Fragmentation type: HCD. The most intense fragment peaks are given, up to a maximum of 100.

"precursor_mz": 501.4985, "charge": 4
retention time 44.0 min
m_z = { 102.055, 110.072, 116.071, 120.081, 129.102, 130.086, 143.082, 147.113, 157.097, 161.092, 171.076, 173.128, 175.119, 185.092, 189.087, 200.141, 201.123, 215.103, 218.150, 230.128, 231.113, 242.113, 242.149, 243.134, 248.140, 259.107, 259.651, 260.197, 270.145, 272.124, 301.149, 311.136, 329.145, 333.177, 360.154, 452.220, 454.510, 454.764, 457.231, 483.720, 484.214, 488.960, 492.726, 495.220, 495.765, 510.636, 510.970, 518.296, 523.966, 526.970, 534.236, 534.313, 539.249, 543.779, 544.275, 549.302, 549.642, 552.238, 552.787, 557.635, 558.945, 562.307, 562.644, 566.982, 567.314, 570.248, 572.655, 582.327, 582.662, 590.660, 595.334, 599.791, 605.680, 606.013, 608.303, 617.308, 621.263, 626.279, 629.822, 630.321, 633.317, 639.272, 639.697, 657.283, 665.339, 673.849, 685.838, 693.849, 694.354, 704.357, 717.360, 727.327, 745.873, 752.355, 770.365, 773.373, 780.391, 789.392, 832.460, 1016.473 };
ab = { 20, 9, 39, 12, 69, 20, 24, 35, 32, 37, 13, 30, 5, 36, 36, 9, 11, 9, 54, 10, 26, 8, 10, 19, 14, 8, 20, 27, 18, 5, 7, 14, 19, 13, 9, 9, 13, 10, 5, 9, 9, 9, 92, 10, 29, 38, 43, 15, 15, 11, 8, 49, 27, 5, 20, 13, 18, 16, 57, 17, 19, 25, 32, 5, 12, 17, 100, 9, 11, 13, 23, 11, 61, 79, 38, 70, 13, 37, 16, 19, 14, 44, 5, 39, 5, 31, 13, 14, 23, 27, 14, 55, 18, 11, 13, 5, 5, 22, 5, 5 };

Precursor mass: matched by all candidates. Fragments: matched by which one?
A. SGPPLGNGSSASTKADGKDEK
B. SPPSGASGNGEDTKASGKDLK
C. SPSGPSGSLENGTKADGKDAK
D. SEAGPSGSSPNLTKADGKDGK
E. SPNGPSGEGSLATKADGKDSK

Select C (SPSGPSGSLENGTKADGKDAK).

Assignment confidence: high
Assigned peaks: 102.055 immonium E | 129.102 y1-H2O | 130.086 y1-NH3 | 147.113 y1 | 157.097 a2 | 185.092 b2 | 200.141 y2-H2O | 201.123 y2-NH3 | 218.150 y2 | 242.113 internal PSG | 259.651 y5++ | 272.124 b3 | 301.149 a4 | 311.136 b4-H2O | 329.145 b4 | 333.177 y3 | 495.220 b6-H2O | 495.765 y10++ | 518.296 y5 | 543.779 y11-H2O++ | 544.275 y11-NH3++ | 552.238 b7-H2O | 552.787 y11++ | 558.945 y17+++ | 570.248 b7 | 608.303 y12-H2O++ | 617.308 y12++ | 633.317 y6 | 639.272 b8-H2O | 657.283 b8 | 665.339 y13-NH3++ | 673.849 y13++ | 685.838 b15++ | 704.357 y7 | 717.360 y14++ | 745.873 y15++ | 752.355 b9-H2O | 770.365 b9 | 780.391 y16-H2O++ | 789.392 y16++ | 832.460 y8